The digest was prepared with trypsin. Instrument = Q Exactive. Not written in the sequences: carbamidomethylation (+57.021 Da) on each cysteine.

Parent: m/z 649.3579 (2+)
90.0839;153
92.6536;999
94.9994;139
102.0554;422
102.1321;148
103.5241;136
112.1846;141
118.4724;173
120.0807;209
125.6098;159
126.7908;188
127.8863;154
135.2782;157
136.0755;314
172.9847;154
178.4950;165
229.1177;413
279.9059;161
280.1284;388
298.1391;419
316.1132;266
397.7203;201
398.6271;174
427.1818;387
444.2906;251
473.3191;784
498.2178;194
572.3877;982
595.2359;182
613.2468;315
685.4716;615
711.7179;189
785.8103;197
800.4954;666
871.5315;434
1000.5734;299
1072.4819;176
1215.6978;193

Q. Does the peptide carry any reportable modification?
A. Yes, record cyclisation to pyroglutamate on the N-terminus.

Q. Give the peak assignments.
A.
572.3877	y5
473.3191	y4
800.4954	y7
685.4716	y6
871.5315	y8
102.0554	imm(E)
298.1391	b3
229.1177	internal-VE
280.1284	b3-H2O
427.1818	b4
613.2468	b6
1000.5734	y9
316.1132	internal-EAD
498.2178	b5
595.2359	b6-H2O

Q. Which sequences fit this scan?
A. [Gln->pyro-Glu]-QSVEADIVGLRK (confident, 99%)

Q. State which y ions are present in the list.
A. y4, y5, y6, y7, y8 and y9.